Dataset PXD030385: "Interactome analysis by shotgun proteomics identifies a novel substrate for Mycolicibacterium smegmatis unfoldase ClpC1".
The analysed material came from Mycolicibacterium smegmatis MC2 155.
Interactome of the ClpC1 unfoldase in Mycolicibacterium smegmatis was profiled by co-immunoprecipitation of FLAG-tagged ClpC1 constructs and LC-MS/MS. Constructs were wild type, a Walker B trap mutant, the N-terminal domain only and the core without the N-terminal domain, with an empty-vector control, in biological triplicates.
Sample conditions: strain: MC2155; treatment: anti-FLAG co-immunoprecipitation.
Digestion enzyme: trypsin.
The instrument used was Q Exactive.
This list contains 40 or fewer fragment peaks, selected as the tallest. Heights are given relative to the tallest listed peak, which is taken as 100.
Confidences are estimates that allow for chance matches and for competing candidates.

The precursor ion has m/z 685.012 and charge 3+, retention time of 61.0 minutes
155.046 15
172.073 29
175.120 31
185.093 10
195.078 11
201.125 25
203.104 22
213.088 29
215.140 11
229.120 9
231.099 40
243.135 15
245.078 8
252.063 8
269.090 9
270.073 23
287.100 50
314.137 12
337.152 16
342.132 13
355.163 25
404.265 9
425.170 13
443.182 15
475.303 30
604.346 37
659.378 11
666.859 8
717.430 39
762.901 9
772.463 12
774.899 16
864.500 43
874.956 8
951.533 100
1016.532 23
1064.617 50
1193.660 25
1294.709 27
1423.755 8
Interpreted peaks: no assignments
Best match: no peptide assigned